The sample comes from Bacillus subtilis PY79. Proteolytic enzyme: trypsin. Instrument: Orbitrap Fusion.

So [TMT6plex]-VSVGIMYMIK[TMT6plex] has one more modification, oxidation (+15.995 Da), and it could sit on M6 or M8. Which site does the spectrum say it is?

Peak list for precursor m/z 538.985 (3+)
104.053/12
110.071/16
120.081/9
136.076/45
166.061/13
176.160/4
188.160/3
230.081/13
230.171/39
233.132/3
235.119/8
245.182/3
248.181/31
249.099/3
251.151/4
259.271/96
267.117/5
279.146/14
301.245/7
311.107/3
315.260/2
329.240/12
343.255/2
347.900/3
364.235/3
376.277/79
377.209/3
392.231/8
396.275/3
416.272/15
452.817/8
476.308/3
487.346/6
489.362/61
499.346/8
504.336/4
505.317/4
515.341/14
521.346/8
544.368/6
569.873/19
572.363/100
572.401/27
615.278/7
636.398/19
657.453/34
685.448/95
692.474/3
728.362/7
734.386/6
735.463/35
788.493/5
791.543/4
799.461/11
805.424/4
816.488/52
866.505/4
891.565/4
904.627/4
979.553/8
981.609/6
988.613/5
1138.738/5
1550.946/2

Result: site M8, [TMT6plex]-VSVGIMYM[Oxidation]IK[TMT6plex]. Modification at M8 explains y3+ at 636.398, y4+ at 799.461 and b6+ at 816.488; modification at M6 does not.

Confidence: confident
Peak identities:
m/z 376.277: y1+
m/z 489.362: y2+
m/z 245.182: y2++
m/z 636.398: y3+
m/z 799.461: y4+
m/z 329.240: b1+
m/z 416.272: b2+
m/z 515.341: b3+
m/z 572.363: b4+
m/z 685.448: b5+
m/z 816.488: b6+
m/z 979.553: b7+
m/z 572.401: y3-CH4SO+
m/z 735.463: y4-CH4SO+
m/z 866.505: y5-CH4SO+
m/z 301.245: a1+
m/z 487.346: a3+
m/z 544.368: a4+
m/z 657.453: a5+
m/z 788.493: a6+
m/z 311.107: int(YM[Oxidation])
m/z 104.053: imm(M)
m/z 136.076: imm(Y)
m/z 230.171: whole tag